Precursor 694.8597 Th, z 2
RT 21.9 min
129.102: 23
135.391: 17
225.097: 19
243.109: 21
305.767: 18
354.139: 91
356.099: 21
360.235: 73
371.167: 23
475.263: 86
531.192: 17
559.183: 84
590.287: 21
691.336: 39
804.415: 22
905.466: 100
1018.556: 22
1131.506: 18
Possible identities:
1. QNQITITN(deam)DKGR (confidence 0.99)
Calculated monoisotopic mass: 1387.7056 Da
Precursor mass error: -0.5 ppm
Explained intensity: 72%
Cleavages seen: 8 of 11
Protein: Heat shock 70 kDa protein PPF203 (P12078)
Location: 98-109
Taxon: Plasmodium falciparum
Precursor neutral mass: 1387.705 Da
Residues whose order the peaks leave open: Q1-N2, K10-R12
Assignments: 225.097 b2-H2O, 243.109 b2, 354.139 b3-NH3, 360.235 y3, 371.167 b3, 475.263 y4, 590.287 y5, 691.336 y6, 804.415 y7, 905.466 y8, 1018.556 y9

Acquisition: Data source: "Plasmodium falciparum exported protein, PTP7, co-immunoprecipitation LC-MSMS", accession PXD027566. Species of origin: Plasmodium falciparum 3D7. Peptides were generated by digestion with trypsin. The peptides were measured on Q Exactive HF.